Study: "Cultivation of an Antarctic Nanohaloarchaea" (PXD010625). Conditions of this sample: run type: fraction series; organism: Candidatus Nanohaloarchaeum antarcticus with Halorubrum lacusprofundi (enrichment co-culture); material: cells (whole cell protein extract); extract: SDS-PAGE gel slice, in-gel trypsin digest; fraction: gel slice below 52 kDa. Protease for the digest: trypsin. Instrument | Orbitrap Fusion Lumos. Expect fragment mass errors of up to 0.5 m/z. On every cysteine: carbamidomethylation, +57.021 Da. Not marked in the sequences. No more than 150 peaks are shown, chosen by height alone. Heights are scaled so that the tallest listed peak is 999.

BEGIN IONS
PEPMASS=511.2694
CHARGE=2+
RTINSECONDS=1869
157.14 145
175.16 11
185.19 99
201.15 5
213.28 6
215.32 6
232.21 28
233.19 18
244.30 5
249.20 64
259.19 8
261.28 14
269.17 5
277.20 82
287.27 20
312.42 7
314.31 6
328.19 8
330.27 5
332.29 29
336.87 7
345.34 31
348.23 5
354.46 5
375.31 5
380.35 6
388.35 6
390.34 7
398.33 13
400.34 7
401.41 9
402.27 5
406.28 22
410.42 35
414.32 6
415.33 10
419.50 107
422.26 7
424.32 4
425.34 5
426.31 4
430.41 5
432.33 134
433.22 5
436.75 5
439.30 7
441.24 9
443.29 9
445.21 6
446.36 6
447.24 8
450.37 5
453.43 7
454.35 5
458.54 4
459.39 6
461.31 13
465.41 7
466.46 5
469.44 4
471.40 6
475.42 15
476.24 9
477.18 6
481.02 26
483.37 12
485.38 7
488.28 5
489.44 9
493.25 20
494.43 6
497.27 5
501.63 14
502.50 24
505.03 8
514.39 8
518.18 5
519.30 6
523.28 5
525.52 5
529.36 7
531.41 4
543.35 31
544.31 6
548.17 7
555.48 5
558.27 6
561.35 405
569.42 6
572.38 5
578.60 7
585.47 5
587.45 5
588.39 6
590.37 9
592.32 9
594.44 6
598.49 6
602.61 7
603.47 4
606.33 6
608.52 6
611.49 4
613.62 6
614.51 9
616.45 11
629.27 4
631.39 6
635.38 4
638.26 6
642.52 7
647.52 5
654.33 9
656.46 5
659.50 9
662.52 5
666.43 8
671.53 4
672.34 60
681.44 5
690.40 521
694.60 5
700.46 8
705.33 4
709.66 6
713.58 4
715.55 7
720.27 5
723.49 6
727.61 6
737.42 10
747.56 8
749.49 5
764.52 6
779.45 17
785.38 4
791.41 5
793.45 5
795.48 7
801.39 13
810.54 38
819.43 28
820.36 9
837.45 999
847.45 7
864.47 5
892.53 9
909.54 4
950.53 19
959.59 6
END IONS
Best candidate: ALFEESLGR, very high, 99%
PTMs: none; Precursor error: +0.2 ppm; Bond coverage: 6 of 8; Observed mass: 1020.524 Da; Order taken from the database: A1-L2, G8-R9
Fragment matches:
157.14 y1-H2O or a2
185.19 b2
232.21 y2
332.29 b3
345.34 y3
410.42 y7-H2O²⁺
419.50 y7²⁺
432.33 y4
433.22 y4 M+1
502.50 precursor-H2O²⁺
543.35 y5-H2O
544.31 y5-H2O M+1
561.35 y5
672.34 y6-H2O
690.40 y6
819.43 y7-H2O
820.36 y7-H2O M+1
837.45 y7